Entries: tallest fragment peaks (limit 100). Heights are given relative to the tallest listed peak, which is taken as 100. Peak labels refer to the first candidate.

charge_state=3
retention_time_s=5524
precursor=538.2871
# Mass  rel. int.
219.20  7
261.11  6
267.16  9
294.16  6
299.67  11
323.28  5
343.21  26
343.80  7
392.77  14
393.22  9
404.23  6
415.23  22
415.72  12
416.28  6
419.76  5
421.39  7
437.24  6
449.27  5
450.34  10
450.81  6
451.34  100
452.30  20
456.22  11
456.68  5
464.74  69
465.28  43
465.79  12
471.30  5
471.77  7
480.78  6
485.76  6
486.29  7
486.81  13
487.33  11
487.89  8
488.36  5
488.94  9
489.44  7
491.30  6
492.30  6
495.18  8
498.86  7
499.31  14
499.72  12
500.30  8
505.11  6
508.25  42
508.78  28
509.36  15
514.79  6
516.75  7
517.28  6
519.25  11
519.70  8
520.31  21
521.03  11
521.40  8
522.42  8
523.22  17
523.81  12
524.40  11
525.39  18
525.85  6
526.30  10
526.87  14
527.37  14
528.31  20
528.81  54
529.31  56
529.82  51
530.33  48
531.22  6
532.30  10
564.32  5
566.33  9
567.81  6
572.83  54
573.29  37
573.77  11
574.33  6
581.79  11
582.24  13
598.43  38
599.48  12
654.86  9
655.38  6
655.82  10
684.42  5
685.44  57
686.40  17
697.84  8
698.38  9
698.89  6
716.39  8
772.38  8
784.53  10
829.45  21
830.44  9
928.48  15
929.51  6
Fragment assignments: 451.34 y1; 598.43 y2; 685.44 y3; 343.21 y3^2; 784.53 y4; 392.77 y4^2; 449.27 y5^2; 716.39 b6; 829.45 b7; 415.23 b7^2; 928.48 b8; 464.74 b8^2; 508.25 b9^2; 581.79 b10^2; 572.83 b10-18^2; 452.30 y1 M+1; 599.48 y2 M+1; 686.40 y3 M+1; 830.44 b7 M+1; 929.51 b8 M+1
Top hit: THSDQFLVSFK[+304.2054] - 95%
Modified residues: an iTRAQ 8-plex tag on K11 | Formula: C67[13C]7H113N18[15N]O21 | Precursor mass error: -10.5 ppm | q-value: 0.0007 | Species: Mus musculus | Order not fixed by the main ion series: T1-F6

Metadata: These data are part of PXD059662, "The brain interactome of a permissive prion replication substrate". The origin of the sample is Mus musculus. The sample: material: brain; treatment: in vivo formaldehyde crosslinking (transcardiac perfusion); extract: anti-PrP immunoprecipitation eluate (HuM-D18 Fab), tryptic peptides. Protease for the digest: trypsin. Peptides were fragmented with CID and the spectra were recorded on Orbitrap Fusion. Fragment tolerance: 0.5 m/z.